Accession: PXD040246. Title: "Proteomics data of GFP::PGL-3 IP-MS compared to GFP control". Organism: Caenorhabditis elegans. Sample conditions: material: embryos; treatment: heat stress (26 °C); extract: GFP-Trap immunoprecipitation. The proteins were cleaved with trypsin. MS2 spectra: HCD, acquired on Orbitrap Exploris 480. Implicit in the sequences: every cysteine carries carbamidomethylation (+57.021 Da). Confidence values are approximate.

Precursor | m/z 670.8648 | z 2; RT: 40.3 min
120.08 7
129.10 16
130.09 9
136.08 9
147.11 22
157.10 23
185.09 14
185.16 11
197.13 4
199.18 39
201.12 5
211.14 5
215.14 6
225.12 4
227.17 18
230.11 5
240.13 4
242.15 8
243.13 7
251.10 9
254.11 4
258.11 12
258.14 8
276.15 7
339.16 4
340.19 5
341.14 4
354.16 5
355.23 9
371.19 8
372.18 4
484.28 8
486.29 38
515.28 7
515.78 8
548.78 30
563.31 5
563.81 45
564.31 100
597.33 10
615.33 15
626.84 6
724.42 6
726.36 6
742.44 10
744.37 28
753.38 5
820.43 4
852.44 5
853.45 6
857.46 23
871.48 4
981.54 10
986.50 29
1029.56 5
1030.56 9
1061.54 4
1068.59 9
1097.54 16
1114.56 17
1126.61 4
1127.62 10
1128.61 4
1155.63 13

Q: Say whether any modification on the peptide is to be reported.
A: No reportable modification.

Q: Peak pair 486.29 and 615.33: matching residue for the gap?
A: Delta = 129.04; match: glutamate (E) (residue mass 129.04).

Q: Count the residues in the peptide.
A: A total of 11 residues.

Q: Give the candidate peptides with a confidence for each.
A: LLQEIEEPLEK - 0.90

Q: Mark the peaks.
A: 129.10 (y1-18) | 130.09 (y1-17) | 147.11 (y1) | 199.18 (a2) | 211.14 (PL internal) | 215.14 (EI-28 internal) | 225.12 (EI-18 internal) | 227.17 (b2) | 230.11 (QE-28 internal) | 242.15 (LQ internal) | 243.13 (EI internal) | 258.11 (QE internal) | 258.14 (y2-18) | 276.15 (y2) | 355.23 (b3) | 371.19 (LQE internal) | 484.28 (b4) | 486.29 (y4) | 548.78 (y9-18(2+)) | 597.33 (y5-18) | 615.33 (y5) | 726.36 (y6-18) | 744.37 (y6) | 857.46 (y7) | 986.50 (y8) | 1097.54 (y9-17) | 1114.56 (y9)

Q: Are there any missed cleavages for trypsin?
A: No missed cleavages.

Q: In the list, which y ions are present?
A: y1, y2, y4, y5, y6, y7, y8 and y9.

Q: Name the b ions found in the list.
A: b2, b3 and b4.